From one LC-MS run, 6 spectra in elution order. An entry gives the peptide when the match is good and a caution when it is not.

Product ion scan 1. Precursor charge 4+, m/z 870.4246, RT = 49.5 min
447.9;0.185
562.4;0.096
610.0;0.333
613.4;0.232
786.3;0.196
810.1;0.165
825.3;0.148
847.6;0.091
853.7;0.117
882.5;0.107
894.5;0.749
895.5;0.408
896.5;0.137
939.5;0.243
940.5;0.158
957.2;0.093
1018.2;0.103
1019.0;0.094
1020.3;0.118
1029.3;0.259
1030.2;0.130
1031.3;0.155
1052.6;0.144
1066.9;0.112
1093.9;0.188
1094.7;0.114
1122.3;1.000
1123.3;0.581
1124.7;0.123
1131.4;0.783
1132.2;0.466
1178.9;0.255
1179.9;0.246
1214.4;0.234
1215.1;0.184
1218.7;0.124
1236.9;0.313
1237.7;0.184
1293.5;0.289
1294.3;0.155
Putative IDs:
  RVEVEPGDGIALGEGSETIEAEPNIPTMHVGPR, carrying a sodium ion in place of a proton (+21.982 Da) at an undetermined site (40%)
Interpreted peaks: y21++ = 1122.3; b22++ = 1131.4; y8+ = 894.5; y8+ isotope = 895.5; y11++ = 610.0; b24++ = 1236.9; b25++ = 1293.5; y19++ = 1029.3; y22++ = 1178.9; b9+ = 939.5; y23++ = 1214.4; b5+ = 613.4; y22+++ = 786.3; y20++ = 1093.9; y8++ = 447.9; y23+++ = 810.1; b9+ isotope = 940.5; b20++ = 1031.3; b10+ = 1052.6; y11+ = 1218.7; b21++ = 1066.9; b8+ = 882.5; b29+++ = 1018.2; b11++ = 562.4; y17++ = 957.2; y24+++ = 847.6

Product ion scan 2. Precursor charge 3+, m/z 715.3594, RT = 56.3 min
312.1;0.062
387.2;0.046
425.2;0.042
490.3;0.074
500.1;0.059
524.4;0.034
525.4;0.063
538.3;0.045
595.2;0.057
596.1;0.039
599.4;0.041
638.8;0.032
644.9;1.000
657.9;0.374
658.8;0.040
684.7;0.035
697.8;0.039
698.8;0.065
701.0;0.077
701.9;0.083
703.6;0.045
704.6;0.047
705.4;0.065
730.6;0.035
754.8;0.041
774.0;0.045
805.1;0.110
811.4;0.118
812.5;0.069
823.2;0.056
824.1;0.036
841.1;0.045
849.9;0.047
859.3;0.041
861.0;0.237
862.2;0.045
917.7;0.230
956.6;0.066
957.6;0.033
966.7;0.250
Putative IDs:
  SSHLVLTLAEDPEMVLPDR with a sodium ion in place of a proton (+21.982 Da) (unlocalised) (40%)
Interpreted peaks: y8+ = 956.6; b3+ = 312.1; y3+ = 387.2; b4+ = 425.2; y7+ = 859.3; y5+ = 599.4; b5+ = 524.4; y8+ isotope = 957.6

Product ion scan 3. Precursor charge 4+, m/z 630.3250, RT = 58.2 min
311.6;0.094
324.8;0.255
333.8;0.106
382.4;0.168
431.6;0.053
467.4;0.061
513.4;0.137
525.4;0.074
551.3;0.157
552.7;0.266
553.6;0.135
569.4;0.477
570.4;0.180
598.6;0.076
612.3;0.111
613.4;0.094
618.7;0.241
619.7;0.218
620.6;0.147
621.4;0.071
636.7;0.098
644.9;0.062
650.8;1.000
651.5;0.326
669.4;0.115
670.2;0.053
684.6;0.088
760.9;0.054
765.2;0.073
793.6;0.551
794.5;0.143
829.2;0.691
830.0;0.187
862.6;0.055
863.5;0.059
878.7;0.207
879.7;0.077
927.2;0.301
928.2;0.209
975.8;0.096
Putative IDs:
  RPTLTPPVAGYEPGFGLDVPQLR + a calcium ion in place of two protons (+37.947 Da) (site open) (90%)
Interpreted peaks: y15++ = 829.2; y14++ = 793.6; b5+ = 569.4; y17++ = 927.2; y11++ = 618.7; y16++ or y7+ = 878.7; b5+ isotope = 570.4; b7++ = 382.4; b5-H2O+ = 551.3; y4+ = 513.4; y5+ = 612.3; b6++ = 333.8; y18++ = 975.8; b9++ = 467.4; b8+ = 862.6

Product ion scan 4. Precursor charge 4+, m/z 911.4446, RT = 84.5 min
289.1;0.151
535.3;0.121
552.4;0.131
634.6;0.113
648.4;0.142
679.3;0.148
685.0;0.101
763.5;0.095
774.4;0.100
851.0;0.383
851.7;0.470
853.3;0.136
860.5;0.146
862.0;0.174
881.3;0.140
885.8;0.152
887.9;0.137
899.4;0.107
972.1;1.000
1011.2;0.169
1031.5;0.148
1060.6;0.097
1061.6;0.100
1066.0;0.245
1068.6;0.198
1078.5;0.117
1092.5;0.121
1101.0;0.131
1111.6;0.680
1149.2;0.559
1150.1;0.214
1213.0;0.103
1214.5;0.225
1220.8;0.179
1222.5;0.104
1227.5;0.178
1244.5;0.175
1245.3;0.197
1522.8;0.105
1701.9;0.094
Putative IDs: unidentified

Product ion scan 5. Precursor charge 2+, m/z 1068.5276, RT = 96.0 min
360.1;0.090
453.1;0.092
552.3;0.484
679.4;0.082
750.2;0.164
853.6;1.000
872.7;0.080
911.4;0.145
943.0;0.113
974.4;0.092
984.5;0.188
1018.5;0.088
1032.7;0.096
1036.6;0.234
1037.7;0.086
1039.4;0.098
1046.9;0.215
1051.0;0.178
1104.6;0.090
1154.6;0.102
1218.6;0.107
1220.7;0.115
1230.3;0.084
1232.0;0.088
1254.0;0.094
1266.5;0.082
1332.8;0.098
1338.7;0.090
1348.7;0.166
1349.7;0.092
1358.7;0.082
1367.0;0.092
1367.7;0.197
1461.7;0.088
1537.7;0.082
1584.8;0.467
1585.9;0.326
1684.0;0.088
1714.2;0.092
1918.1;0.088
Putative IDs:
  APFDALLPAFYVAADEFTR with a sodium ion in place of a proton (+21.982 Da) (unlocalised) (35%)
Interpreted peaks: y4+ = 552.3; b15+ = 1584.8; b15+ isotope = 1585.9; y17++ = 984.5; b7+ = 750.2; y16++ = 911.4; y10+ = 1218.6; b4+ = 453.1; y15+ = 1684.0

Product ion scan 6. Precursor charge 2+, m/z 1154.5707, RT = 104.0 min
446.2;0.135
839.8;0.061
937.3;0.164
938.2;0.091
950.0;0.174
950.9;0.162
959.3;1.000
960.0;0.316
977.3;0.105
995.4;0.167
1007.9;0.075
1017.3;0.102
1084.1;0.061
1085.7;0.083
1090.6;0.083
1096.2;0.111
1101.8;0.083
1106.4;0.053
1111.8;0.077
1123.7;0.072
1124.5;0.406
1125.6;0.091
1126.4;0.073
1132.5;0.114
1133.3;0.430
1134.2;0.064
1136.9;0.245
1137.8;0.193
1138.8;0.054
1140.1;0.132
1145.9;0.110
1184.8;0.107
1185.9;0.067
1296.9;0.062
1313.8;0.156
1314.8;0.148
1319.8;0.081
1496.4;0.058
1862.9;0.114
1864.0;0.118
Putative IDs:
  LYDTTSYEEVIQAVVESIAR with a sodium ion in place of a proton (+21.982 Da) (unlocalised) (40%)
Interpreted peaks: b9+ = 1124.5; b8+ = 995.4; y12+ = 1313.8; y12+ isotope = 1314.8; y4+ = 446.2; b16+ isotope = 1864.0; b16+ = 1862.9; precursor-H2O++ = 1145.9; y11+ = 1184.8; b8-H2O+ = 977.3; b9+ isotope = 1125.6; y10+ = 1085.7; y11+ isotope = 1185.9; y12-NH3+ = 1296.9; b9-H2O+ = 1106.4

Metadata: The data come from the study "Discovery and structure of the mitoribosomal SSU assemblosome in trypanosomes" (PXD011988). Taxonomy: Trypanosoma brucei brucei TREU927. Recorded for this sample: strain: TREU927; material: affinity-purified mitoribosomal small subunit assembly intermediate. The digest was prepared with trypsin. The instrument was LTQ Orbitrap Elite. The fragment scans are low resolution (about ±0.5 m/z).